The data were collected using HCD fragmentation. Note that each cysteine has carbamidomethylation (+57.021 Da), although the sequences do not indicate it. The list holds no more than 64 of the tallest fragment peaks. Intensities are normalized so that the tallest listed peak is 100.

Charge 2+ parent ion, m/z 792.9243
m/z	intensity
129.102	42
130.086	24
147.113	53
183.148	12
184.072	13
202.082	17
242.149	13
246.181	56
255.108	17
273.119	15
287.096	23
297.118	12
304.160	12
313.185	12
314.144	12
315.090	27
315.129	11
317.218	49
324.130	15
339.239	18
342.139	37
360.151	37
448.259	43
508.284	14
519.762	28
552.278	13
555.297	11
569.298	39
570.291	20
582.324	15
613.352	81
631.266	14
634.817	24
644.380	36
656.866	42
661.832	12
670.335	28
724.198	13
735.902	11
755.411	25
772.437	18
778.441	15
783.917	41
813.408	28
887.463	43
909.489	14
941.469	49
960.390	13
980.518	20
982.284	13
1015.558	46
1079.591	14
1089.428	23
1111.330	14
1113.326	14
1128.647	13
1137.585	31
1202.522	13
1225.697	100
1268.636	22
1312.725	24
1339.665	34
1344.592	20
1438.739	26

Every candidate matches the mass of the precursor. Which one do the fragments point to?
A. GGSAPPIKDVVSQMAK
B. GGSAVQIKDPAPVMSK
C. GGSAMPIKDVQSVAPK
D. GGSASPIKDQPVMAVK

GGSASPIKDQPVMAVK, labeled D. Ion matches (b and y): 7 for A, 7 for B, 7 for C and 29 for D.

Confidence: very high, 99%
Peak annotations: {"y(1)": 147.113, "y(2)": 246.181, "y(3)": 317.218, "y(4)": 448.259, "y(6)": 644.380, "y(7)": 772.437, "y(8)": 887.463, "y(9)": 1015.558, "y(9)^2": 508.284, "y(10)": 1128.647, "y(11)": 1225.697, "y(11)^2": 613.352, "y(12)": 1312.725, "y(12)^2": 656.866, "y(14)^2": 735.902, "b(3)": 202.082, "b(4)": 273.119, "b(5)": 360.151, "b(7)": 570.291, "b(9)": 813.408, "b(10)": 941.469, "b(11)^2": 519.762, "b(12)": 1137.585, "b(12)^2": 569.298, "b(13)": 1268.636, "b(13)^2": 634.817, "b(14)": 1339.665, "b(14)^2": 670.335, "b(15)": 1438.739, "y(1)-H2O": 129.102, "y(1)-NH3": 130.086, "y(7)-NH3": 755.411, "b(3)-H2O": 184.072, "b(4)-H2O": 255.108, "b(5)-H2O": 342.139, "b(7)-H2O": 552.278, "precursor-H2O^2": 783.917, "int PIK": 339.239, "int PIKDQ": 582.324}